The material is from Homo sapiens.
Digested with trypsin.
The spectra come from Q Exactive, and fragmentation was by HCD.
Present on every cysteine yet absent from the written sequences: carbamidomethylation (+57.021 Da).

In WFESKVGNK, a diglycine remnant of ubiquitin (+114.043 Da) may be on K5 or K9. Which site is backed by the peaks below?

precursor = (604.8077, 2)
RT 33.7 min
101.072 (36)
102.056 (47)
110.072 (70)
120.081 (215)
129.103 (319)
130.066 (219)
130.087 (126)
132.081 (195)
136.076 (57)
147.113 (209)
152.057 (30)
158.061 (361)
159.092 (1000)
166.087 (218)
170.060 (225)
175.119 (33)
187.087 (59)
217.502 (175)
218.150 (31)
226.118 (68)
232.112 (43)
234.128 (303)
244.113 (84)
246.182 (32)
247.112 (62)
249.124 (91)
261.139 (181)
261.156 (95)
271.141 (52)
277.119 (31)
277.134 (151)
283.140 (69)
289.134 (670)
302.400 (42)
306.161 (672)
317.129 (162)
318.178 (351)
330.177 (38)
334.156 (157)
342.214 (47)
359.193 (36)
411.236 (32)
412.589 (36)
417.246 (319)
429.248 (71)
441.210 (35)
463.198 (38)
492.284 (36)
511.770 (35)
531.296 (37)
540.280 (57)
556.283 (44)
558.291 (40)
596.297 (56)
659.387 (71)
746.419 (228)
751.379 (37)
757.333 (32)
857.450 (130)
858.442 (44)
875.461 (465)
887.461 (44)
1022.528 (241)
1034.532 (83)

Supporting ion data: y(1) at 147.113, y(3) at 318.178 and y(4) at 417.246. Fit: K5, not K9. The site of modification is K5; the peptide is WFESK[GG]VGNK.

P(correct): 99%
Peak labels: y(1) (147.113) | y(2) (261.156) | y(3) (318.178) | y(4) (417.246) | y(5) (659.387) | y(6) (746.419) | y(7) (875.461) | y(8) (1022.528) | y(8)++ (511.770) | b(2) (334.156) | b(3) (463.198) | y(1)-H2O (129.103) | y(1)-NH3 (130.087) | y(7)-H2O (857.450) | a(2) (306.161) | prec-NH3++ (596.297) | int FE-CO (249.124) | int VGN (271.141) | int FE (277.119) | int SK[GG] (330.177) | int K[GG]V (342.214) | int SK[GG]V-H2O (411.236) | int SK[GG]V (429.248) | int ESK[GG]V (558.291) | imm E (102.056) | imm F (120.081) | imm W (159.092)